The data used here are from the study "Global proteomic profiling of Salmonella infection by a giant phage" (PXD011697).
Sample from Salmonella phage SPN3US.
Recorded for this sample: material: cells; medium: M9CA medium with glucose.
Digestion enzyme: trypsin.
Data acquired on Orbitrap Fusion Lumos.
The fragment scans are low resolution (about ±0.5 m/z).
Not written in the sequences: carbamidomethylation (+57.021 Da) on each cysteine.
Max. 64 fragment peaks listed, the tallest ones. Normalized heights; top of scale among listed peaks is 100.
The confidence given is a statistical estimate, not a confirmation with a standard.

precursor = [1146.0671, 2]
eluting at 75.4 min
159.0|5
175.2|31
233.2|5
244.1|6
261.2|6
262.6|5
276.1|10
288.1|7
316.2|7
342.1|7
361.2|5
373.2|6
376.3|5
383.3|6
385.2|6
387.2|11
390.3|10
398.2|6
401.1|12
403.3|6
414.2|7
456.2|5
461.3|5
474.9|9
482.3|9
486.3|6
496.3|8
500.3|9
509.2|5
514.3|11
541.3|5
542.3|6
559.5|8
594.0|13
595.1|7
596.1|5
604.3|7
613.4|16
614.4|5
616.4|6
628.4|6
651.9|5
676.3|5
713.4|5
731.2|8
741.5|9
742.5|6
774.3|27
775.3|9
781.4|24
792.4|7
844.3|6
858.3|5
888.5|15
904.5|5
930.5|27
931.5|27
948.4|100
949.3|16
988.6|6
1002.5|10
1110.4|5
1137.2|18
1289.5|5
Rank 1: VSEALLQFNPEDPYEIRDR
Certainty: secure
Calculated monoisotopic mass: 2290.1230 Da | Share of listed intensity explained: 52% | Cleavages seen: 10 of 18 | Precursor neutral mass: 2290.120 Da | Stretches of unproven order: V1-E3, P10-D12, P13-E15, I16-D18
Peak annotations: 175.2 is y1 | 288.1 is a3 | 316.2 is b3 | 387.2 is b4 | 482.3 is b5-H2O | 500.3 is b5 | 541.3 is y4-H2O | 542.3 is y4-NH3 | 559.5 is y4 | 613.4 is b6 | 614.4 is b6 M+1 | 713.4 is a7 | 741.5 is b7 | 888.5 is b8 | 930.5 is y7-H2O | 931.5 is y7-NH3 | 948.4 is y7 | 949.3 is y7 M+1 | 988.6 is y16²⁺ | 1002.5 is b9 | 1137.2 is precursor-H2O²⁺